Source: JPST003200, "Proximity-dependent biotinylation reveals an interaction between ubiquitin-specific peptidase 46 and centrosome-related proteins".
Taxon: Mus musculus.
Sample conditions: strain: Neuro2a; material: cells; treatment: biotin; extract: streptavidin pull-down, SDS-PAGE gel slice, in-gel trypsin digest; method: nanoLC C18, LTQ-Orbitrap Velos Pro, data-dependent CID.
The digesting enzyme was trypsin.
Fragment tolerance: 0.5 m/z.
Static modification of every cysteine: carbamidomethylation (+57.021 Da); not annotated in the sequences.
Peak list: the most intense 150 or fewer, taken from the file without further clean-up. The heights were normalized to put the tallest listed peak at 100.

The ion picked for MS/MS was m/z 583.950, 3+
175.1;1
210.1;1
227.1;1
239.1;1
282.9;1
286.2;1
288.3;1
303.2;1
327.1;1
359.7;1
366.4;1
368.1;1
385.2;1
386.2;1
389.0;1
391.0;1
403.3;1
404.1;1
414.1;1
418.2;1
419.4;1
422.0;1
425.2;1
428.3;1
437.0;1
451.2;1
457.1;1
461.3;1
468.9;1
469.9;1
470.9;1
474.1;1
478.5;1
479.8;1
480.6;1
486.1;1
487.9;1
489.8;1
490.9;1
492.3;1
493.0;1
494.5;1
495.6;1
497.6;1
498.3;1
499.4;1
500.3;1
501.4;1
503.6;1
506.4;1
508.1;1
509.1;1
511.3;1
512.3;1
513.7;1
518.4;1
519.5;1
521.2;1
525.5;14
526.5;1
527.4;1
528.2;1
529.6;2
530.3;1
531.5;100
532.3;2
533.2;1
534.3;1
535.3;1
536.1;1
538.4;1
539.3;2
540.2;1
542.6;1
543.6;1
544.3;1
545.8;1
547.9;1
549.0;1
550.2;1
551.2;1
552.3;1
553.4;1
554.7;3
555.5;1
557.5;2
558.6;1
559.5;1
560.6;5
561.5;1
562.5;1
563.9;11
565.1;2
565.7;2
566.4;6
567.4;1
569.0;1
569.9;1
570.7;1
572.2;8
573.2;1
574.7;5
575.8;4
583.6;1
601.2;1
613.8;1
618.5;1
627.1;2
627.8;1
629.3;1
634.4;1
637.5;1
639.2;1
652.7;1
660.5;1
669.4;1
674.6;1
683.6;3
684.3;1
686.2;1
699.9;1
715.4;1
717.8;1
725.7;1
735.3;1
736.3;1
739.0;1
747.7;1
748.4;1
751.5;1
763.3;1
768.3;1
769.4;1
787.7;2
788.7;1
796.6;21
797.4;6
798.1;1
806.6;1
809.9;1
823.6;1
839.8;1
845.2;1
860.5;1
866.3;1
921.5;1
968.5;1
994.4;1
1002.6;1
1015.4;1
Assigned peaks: 627.1 (y10++), 683.6 (y11++ +L), 796.6 (y13++ +PE), 531.5 (y13+++), 525.5 (y13-H2O+++)
Candidates:
1) ASPELNHEHTQSMLR | fairly confident
Modified residues: none
Calculated mass: 1748.8264 Da
Explained intensity: 54%
Bonds covered: 3 of 14
From protein: Acetyl-CoA carboxylase 2 (Acacb, E9Q4Z2)
Position in protein: 2336-2350
Species: Mus musculus
Order not fixed by the main ion series: A1-S2, P3-E4, N6-R15